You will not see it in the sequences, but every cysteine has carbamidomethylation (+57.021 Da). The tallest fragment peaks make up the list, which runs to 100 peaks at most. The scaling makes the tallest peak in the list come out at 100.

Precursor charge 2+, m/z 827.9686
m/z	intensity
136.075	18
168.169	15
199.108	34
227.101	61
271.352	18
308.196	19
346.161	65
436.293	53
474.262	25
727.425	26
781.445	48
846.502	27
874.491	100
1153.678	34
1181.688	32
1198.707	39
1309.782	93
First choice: VRFPNLFPPLKPET
Conf.: 90%
Formula: C80H123N19O19; Theoretical neutral mass: 1653.9243 Da; Mass error: -1.0 ppm; Intensity explained: 82%; Cleavages seen: 4 of 13; From protein: Short-chain dehydrogenase/reductase 3 (DHRS3, O75911); Measured neutral mass: 1653.923 Da; Cleavage: one end was not made by the enzyme; Residues the ladder does not order: V1-L6, P8-L10, P12-T14
Annotated peaks: 199.108 = internal PE-CO | 227.101 = internal PE | 308.196 = internal PPL | 346.161 = y3 | 436.293 = internal PPLK | 474.262 = y4 | 727.425 = b6 | 781.445 = y7 | 846.502 = a7 | 874.491 = b7 | 1181.688 = b10 | 1309.782 = b11

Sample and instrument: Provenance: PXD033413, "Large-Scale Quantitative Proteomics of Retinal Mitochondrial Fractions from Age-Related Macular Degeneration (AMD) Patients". The sample derives from Homo sapiens. Sample details: material: retinal pigment epithelium, organelle-enriched fraction; clinical group: no AMD (Minnesota Grading System stage 1). Protease used: trypsin. The experiment used Orbitrap Fusion Lumos as its mass spectrometer.